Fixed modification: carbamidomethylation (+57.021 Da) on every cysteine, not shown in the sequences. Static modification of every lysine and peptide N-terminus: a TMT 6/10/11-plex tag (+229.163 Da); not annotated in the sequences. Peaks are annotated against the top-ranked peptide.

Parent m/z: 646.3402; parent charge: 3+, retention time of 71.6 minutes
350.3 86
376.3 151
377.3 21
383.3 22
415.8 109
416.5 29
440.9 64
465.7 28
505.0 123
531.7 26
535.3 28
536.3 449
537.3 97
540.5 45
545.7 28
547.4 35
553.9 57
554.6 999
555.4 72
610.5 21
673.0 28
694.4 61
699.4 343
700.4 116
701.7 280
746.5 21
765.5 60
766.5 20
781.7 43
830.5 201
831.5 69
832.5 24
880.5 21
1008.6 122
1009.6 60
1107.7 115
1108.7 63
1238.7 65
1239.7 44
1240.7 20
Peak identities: 376.3: y1 +K, 536.3: y2 +C, 699.4: y3 +Y, 350.3: y3 2+, 830.5: y4 +M, 415.8: y4 2+, 547.4: b3 +LGF, 694.4: b4 +F, 765.5: b5 +A, 880.5: b6 +D, 440.9: b6 2+, 1008.6: b7 +Q, 505.0: b7 2+, 1107.7: b8 +V, 554.6: b8 2+, 1238.7: b9 +M, 701.7: b10 2+ +Y, 377.3: y1 isotope, 537.3: y2 isotope, 700.4: y3 isotope, 766.5: b5 isotope, 831.5: y4 isotope, 1009.6: b7 isotope, 1108.7: b8 isotope, 1239.7: b9 isotope
Proposed peptide: LGFFADQVMYCK
Confidence: 0.99
Modified residues: only the fixed ones
Precursor error: -0.3 ppm
Cleavages seen: 9 of 11
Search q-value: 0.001
Source protein: Cation-transporting P-type ATPase N-terminal domain-containing protein (PECAL_6P04890, A0A8J2T1N8)
Organism: Pelagomonas calceolata
Observed mass: 1935.999 Da
Residues the ladder does not order: L1-F3

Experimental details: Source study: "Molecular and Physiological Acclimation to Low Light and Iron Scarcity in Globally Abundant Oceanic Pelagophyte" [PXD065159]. The sample derives from Pelagomonas calceolata. Experimental condition: strain: CCMP1756; material: cells; medium: Aquil synthetic seawater; mixed conditions: iron replete, deplete and resupply at high and low light, day and night, plus pooled reference; fraction: 10. Protease: trypsin. Fragment spectra were generated by CID and measured on LTQ Orbitrap Velos. Expect fragment mass errors of up to 0.5 m/z.